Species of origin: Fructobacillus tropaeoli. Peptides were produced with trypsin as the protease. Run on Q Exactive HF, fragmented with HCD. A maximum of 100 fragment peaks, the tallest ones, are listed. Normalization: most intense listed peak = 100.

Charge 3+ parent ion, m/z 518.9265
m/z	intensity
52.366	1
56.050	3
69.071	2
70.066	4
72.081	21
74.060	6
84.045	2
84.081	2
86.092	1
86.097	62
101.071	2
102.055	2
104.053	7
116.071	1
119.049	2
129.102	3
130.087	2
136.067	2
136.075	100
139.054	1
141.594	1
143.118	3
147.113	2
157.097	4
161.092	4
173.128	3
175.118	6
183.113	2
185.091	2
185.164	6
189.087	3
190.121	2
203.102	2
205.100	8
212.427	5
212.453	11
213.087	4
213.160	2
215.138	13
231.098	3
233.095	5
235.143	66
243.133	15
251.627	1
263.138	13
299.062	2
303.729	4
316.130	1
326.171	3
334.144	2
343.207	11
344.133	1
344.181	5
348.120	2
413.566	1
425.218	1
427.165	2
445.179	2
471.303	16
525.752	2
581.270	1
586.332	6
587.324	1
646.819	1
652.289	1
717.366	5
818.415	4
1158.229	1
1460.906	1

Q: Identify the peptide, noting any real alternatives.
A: YVIETMTMDKPAR
Certainty: almost certain

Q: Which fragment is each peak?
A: y1 +R = 175.118 | y3 +PA = 343.207 | y4 +K = 471.303 | y5 +D = 586.332 | y6 +M = 717.366 | y7 +T = 818.415 | y9++ +TM = 525.752 | y11++ +IE = 646.819 | b2 +YV = 263.138 | y10-H2O++ = 581.270 | a2 = 235.143 | int(VI-CO) = 185.164 | int(ET-CO) = 203.102 | int(TM-CO) = 205.100 | int(ET-H2O) = 213.087 | int(VI) = 213.160 | int(IE-CO) = 215.138 | int(ET) = 231.098 | int(TM) = 233.095 | int(IE) = 243.133 | int(TMT-H2O) = 316.130 | int(IET-H2O) = 326.171 | int(TMT) = 334.144 | int(IET) = 344.181 | int(TMD) = 348.120 | imm. P = 70.066 | imm. V = 72.081 | imm. T = 74.060 | imm. E-H2O = 84.045 | imm. K-NH3 = 84.081 | imm. L/I = 86.097 | imm. E = 102.055 | imm. M = 104.053 | imm. Y = 136.075

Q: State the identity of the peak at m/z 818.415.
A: m/z: 818.415 | Ion: y7 | Description: the last 7 residues (TMDKPAR), charge 1+